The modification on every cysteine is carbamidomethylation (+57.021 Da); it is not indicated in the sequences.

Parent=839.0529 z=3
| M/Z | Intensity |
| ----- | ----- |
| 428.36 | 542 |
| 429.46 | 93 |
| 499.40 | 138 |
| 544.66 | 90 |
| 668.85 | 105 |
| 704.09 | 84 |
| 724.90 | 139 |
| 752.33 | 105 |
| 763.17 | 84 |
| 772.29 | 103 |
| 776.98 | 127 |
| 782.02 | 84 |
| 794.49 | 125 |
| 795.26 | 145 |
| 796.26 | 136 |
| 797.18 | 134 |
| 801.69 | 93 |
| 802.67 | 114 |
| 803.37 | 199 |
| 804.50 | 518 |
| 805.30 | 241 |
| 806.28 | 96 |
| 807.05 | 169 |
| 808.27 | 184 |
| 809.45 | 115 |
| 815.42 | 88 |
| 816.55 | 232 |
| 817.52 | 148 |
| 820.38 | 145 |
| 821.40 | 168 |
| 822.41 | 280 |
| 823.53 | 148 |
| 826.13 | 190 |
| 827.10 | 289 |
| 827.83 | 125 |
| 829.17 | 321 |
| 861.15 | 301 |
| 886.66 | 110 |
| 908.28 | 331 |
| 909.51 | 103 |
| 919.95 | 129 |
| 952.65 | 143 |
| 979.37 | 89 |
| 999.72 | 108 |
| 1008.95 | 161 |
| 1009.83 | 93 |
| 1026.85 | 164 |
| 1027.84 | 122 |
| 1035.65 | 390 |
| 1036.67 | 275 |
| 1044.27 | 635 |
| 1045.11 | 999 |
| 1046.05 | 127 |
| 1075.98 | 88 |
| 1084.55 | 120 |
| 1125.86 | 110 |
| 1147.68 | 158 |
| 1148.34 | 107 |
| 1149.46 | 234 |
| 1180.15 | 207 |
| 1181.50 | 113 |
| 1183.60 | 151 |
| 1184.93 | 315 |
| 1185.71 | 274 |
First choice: SYDGSADVISNASCTTNCLAPLAK [90%]
PTMs: only the fixed ones | Theoretical neutral mass: 2514.1367 Da | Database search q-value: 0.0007 | Protein match: Glyceraldehyde-3-phosphate dehydrogenase (LEL_03001, A0A168IPQ0) | Location: 139-162
Fragment assignments: y4 = 428.36, y4 isotope = 429.46, y5 = 499.40, y13^2 = 704.09, y7 = 772.29, b8 = 795.26, y15^2 = 804.50, b16^2 = 815.42, y16^2 = 861.15, b9 = 908.28, b19^2 = 1008.95, b20-H2O^2 = 1035.65, b20^2 = 1044.27, b22^2 = 1149.46, b23^2 = 1184.93

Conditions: Cell pellets lysed in LDS buffer with bead-beating, short SDS-PAGE migration, in-gel trypsin digestion, nanoLC C18 gradient, LTQ-Orbitrap XL MS/MS. The peptides come from proteins digested with trypsin. Fragment masses are of low resolution, good to about 0.5 m/z.